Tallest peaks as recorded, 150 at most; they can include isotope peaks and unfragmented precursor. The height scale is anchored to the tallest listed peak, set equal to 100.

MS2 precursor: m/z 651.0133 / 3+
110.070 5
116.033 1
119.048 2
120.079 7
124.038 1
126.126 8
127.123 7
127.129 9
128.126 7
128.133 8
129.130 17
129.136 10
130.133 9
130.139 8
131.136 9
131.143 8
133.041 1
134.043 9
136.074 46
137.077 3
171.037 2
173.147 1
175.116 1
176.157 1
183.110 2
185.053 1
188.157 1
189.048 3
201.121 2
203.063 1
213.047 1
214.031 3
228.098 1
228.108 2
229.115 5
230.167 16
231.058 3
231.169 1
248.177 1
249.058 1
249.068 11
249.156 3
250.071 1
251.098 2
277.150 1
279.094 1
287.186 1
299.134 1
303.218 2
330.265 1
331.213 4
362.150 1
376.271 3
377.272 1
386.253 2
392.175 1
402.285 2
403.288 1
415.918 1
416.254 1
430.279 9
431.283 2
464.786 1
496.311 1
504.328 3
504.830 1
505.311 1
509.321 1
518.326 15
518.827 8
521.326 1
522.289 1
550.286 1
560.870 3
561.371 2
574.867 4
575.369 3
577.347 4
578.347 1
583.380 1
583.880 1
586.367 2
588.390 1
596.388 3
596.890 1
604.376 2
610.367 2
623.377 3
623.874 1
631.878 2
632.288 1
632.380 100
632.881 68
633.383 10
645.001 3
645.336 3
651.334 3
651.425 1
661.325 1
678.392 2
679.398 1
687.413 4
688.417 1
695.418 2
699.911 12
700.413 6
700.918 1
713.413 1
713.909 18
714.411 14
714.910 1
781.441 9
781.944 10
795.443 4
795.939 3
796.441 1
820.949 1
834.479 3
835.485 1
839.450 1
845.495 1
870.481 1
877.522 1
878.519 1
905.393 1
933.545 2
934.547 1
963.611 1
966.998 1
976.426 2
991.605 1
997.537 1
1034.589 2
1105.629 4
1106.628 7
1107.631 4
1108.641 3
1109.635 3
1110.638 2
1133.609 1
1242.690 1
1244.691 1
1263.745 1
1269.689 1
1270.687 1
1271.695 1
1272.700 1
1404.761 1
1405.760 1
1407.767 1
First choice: [+229.1629]-TVFTK[+229.1629]LDYYLDD
Match confidence: 99%
Close rivals: -
PTMs: a TMT 6/10/11-plex tag on the N-terminus and a TMT 6/10/11-plex tag on K5
Molecular formula: C86[13C]8H141N15[15N]2O27
Precursor mass error: -10.8 ppm
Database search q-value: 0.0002
Taxon: Mus musculus
Fragment annotation: 116.033 [y1-H2O] | 120.079 [Imm-F] | 126.126 [reporter ion] | 127.123 [reporter ion] | 127.129 [reporter ion] | 128.126 [reporter ion] | 128.133 [reporter ion] | 129.130 [reporter ion] | 129.136 [reporter ion] | 130.133 [reporter ion] | 130.139 [reporter ion] | 131.136 [reporter ion] | 131.143 [reporter ion] | 134.043 [y1] | 136.074 [Imm-Y] | 137.077 [Imm-Y iso1] | 201.121 [int LD-CO] | 229.115 [int LD] | 230.167 [intact tag] | 231.058 [y2-H2O] | 231.169 [intact tag iso1] | 249.068 [y2] | 249.156 [int YL-CO] | 250.071 [y2 iso1] | 251.098 [int DY-CO] | 277.150 [int YL] | 279.094 [int DY] | 303.218 [a1] | 331.213 [b1] | 362.150 [y3] | 392.175 [int LDY] | 402.285 [a2] | 403.288 [a2 iso1] | 430.279 [b2] | 431.283 [b2 iso1] | 509.321 [b5-H2O^2] | 518.326 [b5^2] | 518.827 [b5^2 iso1] | 574.867 [b6^2] | 575.369 [b6^2 iso1] | 577.347 [b3] | 578.347 [b3 iso1] | 586.367 [int K[+229.1629]LD] | 623.377 [b7-H2O^2] | 623.874 [b7-H2O^2 iso1] | 632.380 [b7^2] | 632.881 [b7^2 iso1] | 633.383 [b7^2 iso2] | 645.001 [precursor-H2O^3] | 645.336 [precursor-H2O^3 iso1] | 678.392 [b4] | 679.398 [b4 iso1] | 687.413 [int TK[+229.1629]LD] | 688.417 [int TK[+229.1629]LD iso1] | 713.909 [b8^2] | 714.411 [b8^2 iso1] | 714.910 [b8^2 iso2] | 795.443 [b9^2] | 795.939 [b9^2 iso1] | 796.441 [b9^2 iso2] | 1263.745 [b7]

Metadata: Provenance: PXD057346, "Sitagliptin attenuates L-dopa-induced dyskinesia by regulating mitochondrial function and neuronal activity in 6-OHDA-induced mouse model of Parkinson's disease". In terms of species, the sample is from Mus musculus. Experimental condition: run type: fraction series; material: striatum; mixed conditions: vehicle + L-dopa and sitagliptin + L-dopa; fraction: fraction 09. The protease used was trypsin. Which instrument and fragmentation? Orbitrap Exploris 240 and HCD.